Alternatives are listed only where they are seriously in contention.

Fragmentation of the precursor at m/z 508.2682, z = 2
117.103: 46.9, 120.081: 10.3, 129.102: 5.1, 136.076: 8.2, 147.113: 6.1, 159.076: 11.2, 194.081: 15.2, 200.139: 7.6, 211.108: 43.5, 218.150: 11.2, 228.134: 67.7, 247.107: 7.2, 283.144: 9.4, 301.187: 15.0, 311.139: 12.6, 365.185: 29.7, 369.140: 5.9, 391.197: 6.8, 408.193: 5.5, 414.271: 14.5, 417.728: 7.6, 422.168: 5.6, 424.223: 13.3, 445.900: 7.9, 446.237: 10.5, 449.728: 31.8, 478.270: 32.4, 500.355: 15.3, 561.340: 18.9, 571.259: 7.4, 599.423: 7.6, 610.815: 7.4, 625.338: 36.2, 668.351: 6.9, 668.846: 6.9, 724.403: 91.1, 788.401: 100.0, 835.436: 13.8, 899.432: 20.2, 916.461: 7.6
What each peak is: y1 at 147.113; y2 at 218.150; y3 at 365.185; y4 at 478.270; y5 at 625.338; y6 at 788.401; y7 at 916.461; b2 at 228.134; b3 at 391.197; y1-18 at 129.102; y3-64 at 301.187; y4-64 at 414.271; y5-64 at 561.340; y6-64 at 724.403; y7-17 at 899.432; b2-17 at 211.108; a2 at 200.139; int YF-28 at 283.144; int YF at 311.139; int FLM[+15.9949] at 408.193; int YFL at 424.223; int YFLM[+15.9949] at 571.259; imm F at 120.081; imm Y at 136.076
Best match: VQYFLM[+15.9949]AK
Match probability: 99%
Other candidates: none
Modified residues: oxidation on M6; Chemical formula: C48H74N10O12S; Cleavages seen: 7 of 7; Protein match: Laforin (EPM2A, O95278); Order not fixed by the main ion series: none

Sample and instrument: In terms of species, the sample is from Homo sapiens. Digested with trypsin. Precursor fragmentation: HCD.